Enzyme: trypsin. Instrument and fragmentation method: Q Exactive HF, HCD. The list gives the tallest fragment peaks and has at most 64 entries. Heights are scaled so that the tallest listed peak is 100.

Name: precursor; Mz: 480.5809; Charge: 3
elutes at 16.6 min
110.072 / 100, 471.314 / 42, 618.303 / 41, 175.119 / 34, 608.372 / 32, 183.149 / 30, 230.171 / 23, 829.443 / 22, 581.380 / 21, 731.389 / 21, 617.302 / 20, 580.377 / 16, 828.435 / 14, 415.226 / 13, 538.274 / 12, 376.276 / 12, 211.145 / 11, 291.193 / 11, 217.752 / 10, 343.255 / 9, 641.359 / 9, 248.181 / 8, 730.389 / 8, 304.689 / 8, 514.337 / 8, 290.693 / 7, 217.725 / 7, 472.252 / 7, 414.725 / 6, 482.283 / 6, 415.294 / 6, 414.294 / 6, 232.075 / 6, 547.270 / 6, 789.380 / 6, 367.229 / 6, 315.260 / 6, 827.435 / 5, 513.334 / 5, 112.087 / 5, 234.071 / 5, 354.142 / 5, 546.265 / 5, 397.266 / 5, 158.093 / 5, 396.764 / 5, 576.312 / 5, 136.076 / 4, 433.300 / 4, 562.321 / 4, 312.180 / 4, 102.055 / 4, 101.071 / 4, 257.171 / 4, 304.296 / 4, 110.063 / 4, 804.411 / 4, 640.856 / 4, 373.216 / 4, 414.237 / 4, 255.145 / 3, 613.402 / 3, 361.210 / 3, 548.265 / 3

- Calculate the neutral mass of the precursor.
  The expression (m/z − 1.00728) × 3 evaluates to 1438.721 Da.

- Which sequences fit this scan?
  (tmt)-MQDGQLPEHR
P(correct): 0.98

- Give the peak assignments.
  [(101.071, "Q immonium"), (102.055, "E immonium"), (110.072, "H immonium"), (112.087, "R-NH3 immonium"), (158.093, "y1-NH3"), (175.119, "y1"), (230.171, "intact tag"), (312.180, "y2"), (361.210, "b1"), (472.252, "b2-NH3"), (538.274, "y4"), (576.312, "a3"), (789.380, "b5")]

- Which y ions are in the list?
  y1, y2 and y4.

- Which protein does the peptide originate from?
  Periplakin (Ppl, A6K4P2), residues 59 to 68.

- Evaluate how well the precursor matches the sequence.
  Error in ppm: +1.3 (calculated m/z 480.5803).